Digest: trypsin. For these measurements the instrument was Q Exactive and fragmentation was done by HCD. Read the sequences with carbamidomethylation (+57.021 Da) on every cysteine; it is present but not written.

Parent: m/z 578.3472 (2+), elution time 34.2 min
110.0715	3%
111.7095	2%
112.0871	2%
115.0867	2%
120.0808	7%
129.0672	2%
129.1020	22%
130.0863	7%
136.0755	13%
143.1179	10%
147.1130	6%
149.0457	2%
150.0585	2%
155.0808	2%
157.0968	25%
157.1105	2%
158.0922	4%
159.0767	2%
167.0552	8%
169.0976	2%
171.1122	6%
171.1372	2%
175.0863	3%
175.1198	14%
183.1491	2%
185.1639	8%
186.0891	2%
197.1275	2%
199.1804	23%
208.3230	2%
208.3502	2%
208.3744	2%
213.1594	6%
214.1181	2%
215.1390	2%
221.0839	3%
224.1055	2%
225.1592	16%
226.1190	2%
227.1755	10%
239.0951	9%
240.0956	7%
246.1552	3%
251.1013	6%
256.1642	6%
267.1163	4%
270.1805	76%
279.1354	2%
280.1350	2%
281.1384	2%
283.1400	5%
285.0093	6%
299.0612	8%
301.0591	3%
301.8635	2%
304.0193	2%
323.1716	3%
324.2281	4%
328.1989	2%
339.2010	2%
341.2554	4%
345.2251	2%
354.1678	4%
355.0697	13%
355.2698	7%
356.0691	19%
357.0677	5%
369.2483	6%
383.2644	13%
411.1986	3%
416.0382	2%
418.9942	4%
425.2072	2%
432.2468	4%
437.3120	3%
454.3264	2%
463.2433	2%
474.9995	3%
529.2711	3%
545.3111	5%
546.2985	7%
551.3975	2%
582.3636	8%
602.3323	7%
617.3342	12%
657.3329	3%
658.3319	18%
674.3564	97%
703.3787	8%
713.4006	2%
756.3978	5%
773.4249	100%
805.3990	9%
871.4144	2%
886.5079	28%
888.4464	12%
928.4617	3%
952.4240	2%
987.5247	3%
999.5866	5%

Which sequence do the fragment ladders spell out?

The precursor's neutral mass is 1154.680 Da, given m/z 578.3472 and charge 2+.

y series, C-terminal residue first, counted from water plus a proton (19.018):
y1 175.1198: +156.1020 = R
y2 246.1552: +71.0354 = A
y3 345.2251: +99.0699 = V
y5 546.2985: +201.0734 = maybe N + S; order not shown
y6 617.3342: +71.0357 = A
y7 674.3564: +57.0222 = G
y8 773.4249: +99.0685 = V
y9 886.5079: +113.0830 = L/I
y10 999.5866: +113.0787 = L/I
Gap from the last y ion to MH+: 156.10 = maybe R, or G + V; order not shown

Reading the b ions from the N-terminus, with a proton (1.007) as the start:
b? 157.0968: +156.0895 = maybe R, or G + V; order not shown
b? 270.1805: +113.0837 = L/I
b? 383.2644: +113.0839 = L/I

Result: [156.0895 Da]LLVGA[201.0734 Da]VAR, incomplete where a mass is shown. L = Leu or Ile.

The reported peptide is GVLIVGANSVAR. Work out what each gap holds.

GV weighs 156.090, for the gap of 156.0895.
NS weighs 201.075, for the gap of 201.0734.
The peptide's calculated mass is 1154.677 Da.

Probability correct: 99%
Fragment annotation:
- 773.4249: y8+
- 674.3564: y7+
- 270.1805: b3+
- 886.5079: y9+
- 157.0968: b2+
- 199.1804: int(LI-CO)
- 129.1020: a2+
- 175.1198: y1+
- 383.2644: b4+
- 617.3342: y6+
- 143.1179: int(VA-CO)
- 227.1755: int(LI)
- 185.1639: int(VL-CO)
- 546.2985: y5+
- 355.2698: a4+
- 171.1122: int(VA)
- 213.1594: int(VL)
- 999.5866: y10+
- 756.3978: y8-NH3+
- 158.0922: y1-NH3+
- 246.1552: y2+
- 657.3329: y7-NH3+
- 529.2711: y5-NH3+
- 328.1989: y3-NH3+
- 129.0672: int(GA)
- 345.2251: y3+
- 112.0871: imm R-NH3